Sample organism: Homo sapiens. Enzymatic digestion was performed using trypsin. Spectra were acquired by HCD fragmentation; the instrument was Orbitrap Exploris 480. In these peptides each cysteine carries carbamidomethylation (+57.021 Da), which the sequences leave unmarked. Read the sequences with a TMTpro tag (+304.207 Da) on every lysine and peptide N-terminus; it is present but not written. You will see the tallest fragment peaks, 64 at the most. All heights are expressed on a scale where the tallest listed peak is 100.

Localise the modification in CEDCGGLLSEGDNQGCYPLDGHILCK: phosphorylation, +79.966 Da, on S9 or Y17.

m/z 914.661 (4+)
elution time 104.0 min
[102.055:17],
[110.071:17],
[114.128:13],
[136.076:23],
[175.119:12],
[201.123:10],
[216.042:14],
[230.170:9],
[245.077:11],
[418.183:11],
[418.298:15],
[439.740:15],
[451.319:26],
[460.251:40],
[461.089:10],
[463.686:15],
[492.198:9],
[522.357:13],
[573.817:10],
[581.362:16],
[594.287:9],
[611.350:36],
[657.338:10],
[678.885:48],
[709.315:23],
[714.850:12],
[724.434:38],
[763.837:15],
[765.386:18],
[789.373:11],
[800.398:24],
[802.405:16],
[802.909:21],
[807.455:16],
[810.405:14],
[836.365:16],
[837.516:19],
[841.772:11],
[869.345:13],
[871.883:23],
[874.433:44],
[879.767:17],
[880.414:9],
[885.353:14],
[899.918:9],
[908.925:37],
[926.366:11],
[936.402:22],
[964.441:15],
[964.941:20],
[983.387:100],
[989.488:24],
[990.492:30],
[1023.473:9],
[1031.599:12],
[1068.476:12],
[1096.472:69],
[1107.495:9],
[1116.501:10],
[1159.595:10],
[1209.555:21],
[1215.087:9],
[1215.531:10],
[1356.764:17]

A fit to y10++ at 800.398, y11++ at 880.414 and y12++ at 908.925 is obtained with Y17 and not with S9. It sits on Y17: CEDCGGLLSEGDNQGCY(ph)PLDGHILCK.

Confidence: 99%
Ion assignments:
102.055,E immonium
110.071,H immonium
136.076,Y immonium
201.123,internal-LS
216.042,Y(ph) immonium
245.077,internal-ED
451.319,y1+
461.089,internal-GCY(ph)
573.817,y7++
594.287,b2+
611.350,y2+
678.885,y9++
709.315,b3+
724.434,y3+
800.398,y10++
837.516,y4+
869.345,b4+
880.414,y11++
899.918,y12-H2O++
908.925,y12++
926.366,b5+
964.441,y13-NH3++
964.941,y13-NH3++ 13C
983.387,b6+
1031.599,y6+
1068.476,a7+
1096.472,b7+
1107.495,y16-NH3++
1209.555,b8+
1215.531,y18-NH3++
1356.764,y9+